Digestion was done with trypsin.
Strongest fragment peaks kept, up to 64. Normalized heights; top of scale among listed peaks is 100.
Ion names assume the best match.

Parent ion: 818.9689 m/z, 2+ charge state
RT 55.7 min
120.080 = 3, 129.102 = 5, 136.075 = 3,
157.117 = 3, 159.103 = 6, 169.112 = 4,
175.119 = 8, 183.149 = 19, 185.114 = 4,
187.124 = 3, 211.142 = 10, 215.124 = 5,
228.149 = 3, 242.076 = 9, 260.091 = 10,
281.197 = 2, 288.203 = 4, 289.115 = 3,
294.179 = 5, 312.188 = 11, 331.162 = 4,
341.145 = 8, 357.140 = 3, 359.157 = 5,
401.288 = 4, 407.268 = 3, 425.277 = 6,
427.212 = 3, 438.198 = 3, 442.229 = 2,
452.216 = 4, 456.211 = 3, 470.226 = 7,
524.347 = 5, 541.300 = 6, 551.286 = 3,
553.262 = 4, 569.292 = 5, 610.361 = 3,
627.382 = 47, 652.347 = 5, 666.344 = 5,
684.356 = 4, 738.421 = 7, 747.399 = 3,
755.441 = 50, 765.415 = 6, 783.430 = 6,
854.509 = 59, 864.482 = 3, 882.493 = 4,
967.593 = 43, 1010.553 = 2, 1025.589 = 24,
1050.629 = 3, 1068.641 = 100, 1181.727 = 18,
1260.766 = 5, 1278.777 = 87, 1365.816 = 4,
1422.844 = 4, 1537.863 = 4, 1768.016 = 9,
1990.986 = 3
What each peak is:
ion	m/z
y1	175.12
PI-CO internal	183.15
PI internal	211.14
y2	288.20
a4	331.16
b4-H2O	341.15
N(deam)GSP internal	357.14
b4	359.16
y3	401.29
PITL internal	425.28
b5-H2O	438.20
b5	456.21
PITLV internal	524.35
a6	541.30
b6-H2O	551.29
b6	569.29
y5-NH3	610.36
y5	627.38
y6-NH3	738.42
y6	755.44
b8-H2O	765.42
b8	783.43
y7	854.51
b9-H2O	864.48
b9	882.49
y8	967.59
b10	1010.55
y9-H2O	1050.63
y9	1068.64
y10	1181.73
y11-H2O	1260.77
y11	1278.78
y12	1365.82
y13	1422.84
y14	1537.86
Suggested sequence: VN(deam)GSPITLVQPEILR, firm
Modifications: deamidation on N2
Molecular formula: C73H125N19O23
Mass error: +2.2 ppm
Explained intensity: 78%
Bonds covered: 13 of 14
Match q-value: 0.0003
Observed mass: 1635.923 Da
Order not fixed by the main ion series: P11-E12